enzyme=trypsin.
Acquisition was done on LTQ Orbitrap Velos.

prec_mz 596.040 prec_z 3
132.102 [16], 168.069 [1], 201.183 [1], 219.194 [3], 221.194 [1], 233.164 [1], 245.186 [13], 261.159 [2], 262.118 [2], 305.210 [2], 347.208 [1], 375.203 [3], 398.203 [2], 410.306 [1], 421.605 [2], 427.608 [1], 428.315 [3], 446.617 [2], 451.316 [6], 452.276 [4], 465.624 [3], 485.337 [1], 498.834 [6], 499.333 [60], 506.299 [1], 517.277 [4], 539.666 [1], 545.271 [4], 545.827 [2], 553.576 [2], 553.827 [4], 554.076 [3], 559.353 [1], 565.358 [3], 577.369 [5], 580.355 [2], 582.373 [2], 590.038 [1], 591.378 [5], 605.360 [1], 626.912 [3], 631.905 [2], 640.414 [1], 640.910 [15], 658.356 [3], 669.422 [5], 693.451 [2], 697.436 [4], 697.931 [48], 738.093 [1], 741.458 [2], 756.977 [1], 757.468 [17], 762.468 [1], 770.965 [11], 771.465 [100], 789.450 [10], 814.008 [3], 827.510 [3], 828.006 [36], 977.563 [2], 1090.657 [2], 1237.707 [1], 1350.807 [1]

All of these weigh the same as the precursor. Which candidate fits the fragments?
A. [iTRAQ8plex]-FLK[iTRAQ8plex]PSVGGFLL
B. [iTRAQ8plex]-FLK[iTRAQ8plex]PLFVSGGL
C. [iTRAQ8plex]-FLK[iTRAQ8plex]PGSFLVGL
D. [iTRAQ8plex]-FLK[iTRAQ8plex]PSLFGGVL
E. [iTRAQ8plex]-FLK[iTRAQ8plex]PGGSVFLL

(A)

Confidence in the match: secure, 99%
Explained peaks: y1 = 132.102, y2 = 245.186, y5 = 506.299, y6 = 605.360, y8 = 789.450, b1 = 452.276, b2 = 565.358, b3²⁺ = 499.333, b5²⁺ = 591.378, b6²⁺ = 640.910, b7²⁺ = 669.422, b8²⁺ = 697.931, b9²⁺ = 771.465, b10²⁺ = 828.006, b5-H2O²⁺ = 582.373, b6-H2O²⁺ = 631.905, b9-H2O²⁺ = 762.468, precursor-H2O³⁺ = 590.038, int(FL-CO) = 233.164, int(FL) = 261.159, int(GGF) = 262.118, int(GGFL) = 375.203, int(PSVGG) = 398.203, int(PSVGGF) = 545.271, cleaved tag = 305.210